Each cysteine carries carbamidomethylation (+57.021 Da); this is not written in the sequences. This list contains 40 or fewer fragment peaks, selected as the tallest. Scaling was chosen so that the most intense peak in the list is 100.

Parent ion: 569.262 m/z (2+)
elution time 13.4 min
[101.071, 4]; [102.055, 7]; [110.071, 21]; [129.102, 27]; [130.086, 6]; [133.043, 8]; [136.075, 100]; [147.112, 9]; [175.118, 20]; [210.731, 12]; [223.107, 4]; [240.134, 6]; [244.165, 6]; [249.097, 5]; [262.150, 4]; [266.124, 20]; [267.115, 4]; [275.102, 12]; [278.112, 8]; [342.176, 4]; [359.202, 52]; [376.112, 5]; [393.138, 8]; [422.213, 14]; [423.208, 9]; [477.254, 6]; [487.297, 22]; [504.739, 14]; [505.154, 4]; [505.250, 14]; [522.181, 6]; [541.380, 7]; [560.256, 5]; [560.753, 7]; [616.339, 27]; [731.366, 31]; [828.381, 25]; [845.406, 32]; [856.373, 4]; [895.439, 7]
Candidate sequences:
#1 [Acetyl]-SYNDEKPSR | confident, 99%
PTMs: acetylation on the N-terminus; Elemental formula: C47H72N14O19; Monoisotopic mass: 1136.5098 Da; Matched intensity: 68%; Bonds covered: 8 of 8; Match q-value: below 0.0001; From protein: AP-3 complex subunit beta (LOC116301072, A0A6P8IGS1); Protein positions: 2-10; Stretches of unproven order: none
What each peak is:
imm(Y): 136.075
y3: 359.202
y7: 845.406
y6: 731.366
y5: 616.339
y7-NH3: 828.381
y4: 487.297
y1: 175.118
y8^2+: 504.739
b2-H2O: 275.102
y7^2+: 423.208
int(YND): 393.138
int(YN): 278.112
a1: 102.055
prec-H2O^2+ 13C: 560.753
b4: 522.181
prec-H2O^2+: 560.256
y2: 262.150
y3-NH3: 342.176
b4-NH3: 505.154

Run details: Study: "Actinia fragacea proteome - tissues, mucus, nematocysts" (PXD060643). Source species: Actinia fragacea. Protein cleavage by trypsin. The peptides were measured on Q Exactive HF.